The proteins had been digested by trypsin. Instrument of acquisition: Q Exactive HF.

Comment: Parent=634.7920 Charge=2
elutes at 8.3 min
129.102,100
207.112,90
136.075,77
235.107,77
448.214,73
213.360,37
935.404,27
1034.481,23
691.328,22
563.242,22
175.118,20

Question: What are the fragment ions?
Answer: 175.118 -> y1 +R, 448.214 -> y4 +SGE, 563.242 -> y5 +D, 691.328 -> y6 +K, 935.404 -> y8 +ED, 1034.481 -> y9 +V, 235.107 -> b2 +AY, 207.112 -> a2, 136.075 -> immonium Y

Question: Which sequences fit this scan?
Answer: AYVEDKDSGER
P(correct): 0.99

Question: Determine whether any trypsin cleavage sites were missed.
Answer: The count is 1, after K6.

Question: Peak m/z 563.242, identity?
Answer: m/z 563.242 is assigned as y5, that is, the last 5 residues (DSGER), charge 1+.

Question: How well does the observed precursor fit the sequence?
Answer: The expected m/z is 634.7913, making the error +1.1 ppm.

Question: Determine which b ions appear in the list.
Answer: b2.